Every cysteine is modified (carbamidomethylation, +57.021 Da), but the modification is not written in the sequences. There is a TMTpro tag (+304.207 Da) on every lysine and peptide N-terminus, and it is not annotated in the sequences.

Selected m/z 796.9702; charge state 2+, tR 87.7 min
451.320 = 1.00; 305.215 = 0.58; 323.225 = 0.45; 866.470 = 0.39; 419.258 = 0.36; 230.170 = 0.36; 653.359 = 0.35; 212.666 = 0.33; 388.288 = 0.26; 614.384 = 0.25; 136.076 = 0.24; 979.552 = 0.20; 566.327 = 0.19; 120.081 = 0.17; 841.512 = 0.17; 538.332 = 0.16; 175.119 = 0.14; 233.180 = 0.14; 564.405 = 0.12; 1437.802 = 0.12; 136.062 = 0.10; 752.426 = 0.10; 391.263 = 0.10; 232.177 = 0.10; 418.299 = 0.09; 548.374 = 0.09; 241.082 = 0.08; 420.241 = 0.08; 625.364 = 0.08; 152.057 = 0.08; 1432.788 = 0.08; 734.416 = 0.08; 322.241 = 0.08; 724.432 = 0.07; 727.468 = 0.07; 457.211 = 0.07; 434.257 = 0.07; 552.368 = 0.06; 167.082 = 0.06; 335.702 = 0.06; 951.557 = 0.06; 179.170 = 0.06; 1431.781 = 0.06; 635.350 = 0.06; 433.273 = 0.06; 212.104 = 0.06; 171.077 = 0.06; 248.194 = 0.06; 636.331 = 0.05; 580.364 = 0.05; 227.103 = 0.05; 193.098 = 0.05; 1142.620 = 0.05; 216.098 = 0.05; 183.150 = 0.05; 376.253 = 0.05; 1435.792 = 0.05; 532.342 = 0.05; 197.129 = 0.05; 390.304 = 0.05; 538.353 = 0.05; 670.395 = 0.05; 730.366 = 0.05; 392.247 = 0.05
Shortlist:
1. NFSVNLYK (99%)
Mods: only the fixed ones | Formula: C62[13C]14H119N13[15N]4O19 | Error: +2.5 ppm | Cleavages seen: 7 of 7 | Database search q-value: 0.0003 | Source protein: Sorting and assembly machinery component 50 homolog (Samm50, Q8BGH2) | Position in protein: 187-194 | Organism: Mus musculus
Assignments: 120.081 (imm. F); 136.076 (imm. Y); 305.215 (cleaved tag); 391.263 (a1); 419.258 (b1); 451.320 (y1); 538.332 (a2); 566.327 (b2); 614.384 (y2); 625.364 (a3); 635.350 (b3-H2O); 636.331 (b3-NH3); 653.359 (b3); 724.432 (a4); 727.468 (y3); 734.416 (b4-H2O); 752.426 (b4); 841.512 (y4); 866.470 (b5); 951.557 (a6); 979.552 (b6); 1142.620 (b7)

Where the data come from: The sample under study is from Mus musculus. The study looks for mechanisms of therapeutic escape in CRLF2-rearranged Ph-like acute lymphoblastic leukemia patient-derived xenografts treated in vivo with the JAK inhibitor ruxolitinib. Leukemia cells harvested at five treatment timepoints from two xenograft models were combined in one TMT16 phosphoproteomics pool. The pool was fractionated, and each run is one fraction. The sample: run type: fraction series; material: leukemia cells from xenograft; health: CRLF2-rearranged Ph-like B-cell acute lymphoblastic leukemia; treatment: ruxolitinib in vivo; extract: TiO2 phosphopeptide enrichment; mixed channels: ruxolitinib 0, 3, 7, 28, 56 days in two xenograft models; fraction: 20. The digesting enzyme was trypsin. Measured on Q Exactive HF (HCD).